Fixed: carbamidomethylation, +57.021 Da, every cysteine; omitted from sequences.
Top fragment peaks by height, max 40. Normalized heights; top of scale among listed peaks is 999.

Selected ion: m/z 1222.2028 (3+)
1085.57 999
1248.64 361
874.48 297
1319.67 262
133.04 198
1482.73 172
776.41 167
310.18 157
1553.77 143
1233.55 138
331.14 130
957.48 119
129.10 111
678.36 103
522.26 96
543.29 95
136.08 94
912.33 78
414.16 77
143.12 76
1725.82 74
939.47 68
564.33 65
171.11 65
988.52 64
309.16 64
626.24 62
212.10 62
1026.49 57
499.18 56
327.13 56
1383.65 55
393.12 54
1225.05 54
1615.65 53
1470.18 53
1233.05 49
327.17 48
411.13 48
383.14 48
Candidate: GLCSYM(ox)GDATKPSDNPDNGDAYAYPNPVRPDYK (confidence 0.90)
Modifications: oxidation on M6 | Monoisotopic mass: 3663.5882 Da | Mass error: -0.5 ppm | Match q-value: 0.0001 | Precursor neutral mass: 3663.587 Da | Order taken from the database: G1-L2, S4-K11, P12-N15, P16-N18, G19-D20, P27-V28, P30-D31, Y32-K33
Annotated peaks: y1-H2O (129.10), Imm-C(cam) (133.04), Imm-Y (136.08), a2 (143.12), b2 (171.11), internal NP (212.10), internal PNP (309.16), y2 (310.18), internal DNP (327.13), b3 (331.14), internal CSY-H2O (393.12), internal CSY (411.13), internal PSDN (414.16), internal PDNGD (499.18), y4 (522.26), y9²⁺ (543.29), internal PNPVR (564.33), internal PSDNPD (626.24), y5 (678.36), y7 (874.48), y8 (988.52), y18²⁺ (1026.49), y9 (1085.57), y22²⁺ (1233.05), b12-CH4SO (1233.55), y10 (1248.64), y11 (1319.67), y12 (1482.73), y13 (1553.77), y15 (1725.82)

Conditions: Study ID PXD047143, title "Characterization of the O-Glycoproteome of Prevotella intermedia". The sample is from Prevotella intermedia ATCC 25611 = DSM 20706. The sample: strain: ATCC 25611. Digest: trypsin. Mass spectrometer used: Orbitrap Fusion Lumos.